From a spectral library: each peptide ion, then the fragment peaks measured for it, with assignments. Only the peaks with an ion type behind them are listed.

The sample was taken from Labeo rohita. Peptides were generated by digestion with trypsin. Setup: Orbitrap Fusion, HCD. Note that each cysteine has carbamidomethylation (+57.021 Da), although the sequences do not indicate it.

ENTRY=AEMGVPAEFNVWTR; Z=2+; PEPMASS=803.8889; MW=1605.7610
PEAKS
1275.631 [6] "y11+"
1119.546 [100] "y9+"
1022.498 [11] "y8+"
822.428 [6] "y6+"
658.316 [4] "y5-NH3+"
560.277 [10] "y9++"
488.213 [5] "b5+"
460.220 [9] "a5+"
389.147 [14] "b4+"
201.085 [12] "b2+"
175.118 [5] "y1+"
159.090 [6] "immonium W"
120.080 [13] "immonium F"
Estimated confidence: 99%

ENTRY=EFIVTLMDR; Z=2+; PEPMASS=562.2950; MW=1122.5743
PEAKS
847.464 [46] "y7+"
734.379 [100] "y6+"
635.313 [88] "y5+"
534.266 [32] "y4+"
421.181 [19] "y3+"
372.188 [22] "b3-H2O+"
277.115 [56] "b2+"
249.121 [59] "a2+"
175.117 [48] "y1+"
120.079 [72] "immonium F"
Estimated confidence: 99%

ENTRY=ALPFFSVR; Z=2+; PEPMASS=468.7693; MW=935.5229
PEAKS
752.403 [81] "y6+"
655.350 [93] "y5+"
508.285 [100] "y4+"
376.706 [58] "y6++"
361.215 [17] "y3+"
274.187 [12] "y2+"
245.127 [27] "internal PF"
217.132 [62] "internal PF-CO"
185.127 [15] "b2+"
175.117 [19] "y1+"
157.132 [58] "a2+"
120.080 [28] "immonium F"
Estimated confidence: 99%

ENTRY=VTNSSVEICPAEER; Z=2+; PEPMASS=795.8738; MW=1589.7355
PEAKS
1390.613 [23] "y12+"
1276.569 [23] "y11+"
1189.538 [48] "y10+"
1102.508 [64] "y9+"
1003.443 [100] "y8+"
985.433 [9] "y8-H2O+"
874.401 [53] "y7+"
761.319 [69] "y6+"
717.340 [7] "b7+"
601.288 [59] "y5+"
570.286 [9] "b6-H2O+"
471.216 [22] "b5-H2O+"
403.182 [7] "internal SSVE"
402.196 [7] "b4+"
384.185 [8] "b4-H2O+"
315.163 [7] "b3+"
304.160 [30] "y2+"
303.126 [10] "internal TNS"
297.154 [10] "b3-H2O+"
216.098 [11] "internal TN"
202.081 [14] "internal NS"
201.122 [21] "b2+"
198.086 [13] "internal TN-H2O"
183.113 [8] "b2-H2O+"
175.118 [23] "y1+"
173.127 [10] "a2+"
Estimated confidence: 99%

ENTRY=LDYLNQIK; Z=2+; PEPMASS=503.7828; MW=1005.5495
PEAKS
893.466 [95] "y7+"
876.438 [8] "y7-NH3+"
875.456 [7] "y7-H2O+"
778.441 [99] "y6+"
761.419 [7] "y6-NH3+"
615.378 [62] "y5+"
519.255 [19] "internal YLNQ"
485.270 [14] "y4-NH3+"
392.180 [23] "b3+"
391.193 [6] "internal YLN"
389.722 [9] "y6++"
388.253 [9] "y3+"
371.229 [12] "y3-NH3+"
370.243 [8] "y3-H2O+"
356.191 [28] "internal LNQ"
260.195 [24] "y2+"
229.117 [53] "b2+"
201.122 [72] "a2+"
147.112 [22] "y1+"
136.075 [100] "immonium Y"
130.085 [12] "y1-NH3+"
129.101 [20] "y1-H2O+"
Estimated confidence: 99%

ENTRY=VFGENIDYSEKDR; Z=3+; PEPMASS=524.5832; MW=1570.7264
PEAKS
1139.521 [14] "y9+"
1025.478 [21] "y8+"
912.396 [100] "y7+"
797.370 [47] "y6+"
736.829 [30] "y12++"
663.296 [61] "y11++"
654.787 [10] "y11-NH3++"
634.785 [11] "y10++"
634.309 [32] "y5+"
570.264 [20] "y9++"
547.276 [9] "y4+"
448.177 [7] "internal FGEN"
418.237 [10] "y3+"
414.194 [8] "internal GENI"
301.112 [32] "internal GEN"
290.143 [8] "y2+"
247.142 [16] "b2+"
228.132 [7] "internal NI"
219.147 [86] "a2+"
205.095 [10] "internal FG"
200.137 [20] "internal NI-CO"
187.070 [17] "internal GE"
175.117 [26] "y1+"
159.075 [13] "internal GE-CO"
136.074 [16] "immonium Y"
120.079 [98] "immonium F"
Estimated confidence: 99%